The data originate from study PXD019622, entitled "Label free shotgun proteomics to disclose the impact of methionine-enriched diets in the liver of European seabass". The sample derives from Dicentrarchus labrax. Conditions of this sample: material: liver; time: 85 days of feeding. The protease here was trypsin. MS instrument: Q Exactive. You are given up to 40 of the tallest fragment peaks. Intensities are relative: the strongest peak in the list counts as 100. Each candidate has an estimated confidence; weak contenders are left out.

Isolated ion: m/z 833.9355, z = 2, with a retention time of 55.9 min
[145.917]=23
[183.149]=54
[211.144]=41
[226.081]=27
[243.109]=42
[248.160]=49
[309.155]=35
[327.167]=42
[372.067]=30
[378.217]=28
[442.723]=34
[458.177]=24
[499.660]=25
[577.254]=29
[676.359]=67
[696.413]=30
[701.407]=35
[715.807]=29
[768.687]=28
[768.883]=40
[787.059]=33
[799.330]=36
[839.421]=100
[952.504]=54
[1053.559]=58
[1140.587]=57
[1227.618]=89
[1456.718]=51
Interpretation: LPTQSSTLYSNNITK, probability 99%
Precursor error: -0.6 ppm | Intensity explained: 62% | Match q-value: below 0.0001 | Protein's organism: Dicentrarchus labrax | Order not shown by the fragments: L1-P2, T3-Q4, S10-I13, T14-K15
Interpreted peaks: 839.421 y7, 1227.618 y11, 676.359 y6, 1053.559 y9, 1140.587 y10, 183.149 a2, 952.504 y8, 1456.718 y13, 248.160 y2, 327.167 int PTQ, 211.144 b2, 768.883 y14-NH3++, 309.155 int PTQ-H2O